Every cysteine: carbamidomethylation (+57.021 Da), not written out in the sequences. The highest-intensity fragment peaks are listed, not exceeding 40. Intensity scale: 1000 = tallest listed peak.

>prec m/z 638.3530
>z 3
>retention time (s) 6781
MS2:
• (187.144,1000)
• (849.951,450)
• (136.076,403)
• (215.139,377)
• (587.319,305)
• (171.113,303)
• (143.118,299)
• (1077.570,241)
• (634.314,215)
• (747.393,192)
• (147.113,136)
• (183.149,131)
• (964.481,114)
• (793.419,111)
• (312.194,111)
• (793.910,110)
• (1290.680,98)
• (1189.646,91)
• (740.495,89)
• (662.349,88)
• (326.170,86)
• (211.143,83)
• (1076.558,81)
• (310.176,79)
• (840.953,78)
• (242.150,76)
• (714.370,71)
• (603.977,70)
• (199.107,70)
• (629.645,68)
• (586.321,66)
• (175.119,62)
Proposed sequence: TILGTHTLSEILSDREK
Chance of being right: 90%
Other candidates: none found
Modifications: none
Explained intensity: 62%
Backbone bonds with an ion: 9 of 16
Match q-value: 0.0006
Protein: Stomatin-1 (sto-1, Q19200)
Location: 162-178
Matched peaks:
143.118 → int(LG-28)
147.113 → y1
171.113 → int(LG)
187.144 → a2
215.139 → b2
586.321 → y10-18^2
634.314 → y5
714.370 → y12^2
747.393 → y6
793.419 → y14^2
840.953 → y15-18^2
849.951 → y15^2
1076.558 → y9
1189.646 → y10
1290.680 → y11

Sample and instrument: Species of origin: Caenorhabditis elegans. The protease used was trypsin. Which instrument and fragmentation? Q Exactive HF and HCD.